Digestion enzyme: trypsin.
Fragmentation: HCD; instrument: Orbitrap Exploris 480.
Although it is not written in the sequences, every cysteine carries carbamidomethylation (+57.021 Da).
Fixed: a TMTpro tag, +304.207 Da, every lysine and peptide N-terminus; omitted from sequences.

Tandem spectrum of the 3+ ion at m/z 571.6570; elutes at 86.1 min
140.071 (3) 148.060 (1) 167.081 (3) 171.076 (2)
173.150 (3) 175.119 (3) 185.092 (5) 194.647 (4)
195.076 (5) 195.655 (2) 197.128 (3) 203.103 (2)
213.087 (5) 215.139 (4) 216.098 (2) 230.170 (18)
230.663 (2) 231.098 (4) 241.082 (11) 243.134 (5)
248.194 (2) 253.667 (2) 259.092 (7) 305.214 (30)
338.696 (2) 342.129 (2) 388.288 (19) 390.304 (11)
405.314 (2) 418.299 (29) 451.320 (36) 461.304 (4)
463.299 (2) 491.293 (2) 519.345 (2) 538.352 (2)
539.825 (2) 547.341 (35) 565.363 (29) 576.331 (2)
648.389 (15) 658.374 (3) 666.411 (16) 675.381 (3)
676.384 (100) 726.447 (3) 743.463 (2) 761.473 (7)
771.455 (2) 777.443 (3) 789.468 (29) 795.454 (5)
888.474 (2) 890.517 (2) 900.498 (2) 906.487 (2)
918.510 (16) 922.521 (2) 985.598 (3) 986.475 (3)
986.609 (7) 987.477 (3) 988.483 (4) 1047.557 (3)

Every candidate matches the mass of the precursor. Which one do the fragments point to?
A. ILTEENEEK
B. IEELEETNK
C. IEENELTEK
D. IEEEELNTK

B, IEELEETNK.

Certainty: 0.99
Annotated peaks:
  203.10 internal ET-CO
  213.09 internal ET-H2O
  215.14 internal EL-CO
  216.10 internal TN
  231.10 internal ET
  241.08 internal EE-H2O
  243.13 internal EL
  259.09 internal EE
  305.21 cleaved tag
  390.30 a1
  418.30 b1
  451.32 y1
  519.35 a2
  547.34 b2
  565.36 y2
  648.39 a3
  658.37 b3-H2O
  666.41 y3
  676.38 b3
  761.47 a4
  771.46 b4-H2O
  777.44 y4-H2O
  789.47 b4
  795.45 y4
  890.52 a5
  900.50 b5-H2O
  906.49 y5-H2O
  918.51 b5
  1047.56 b6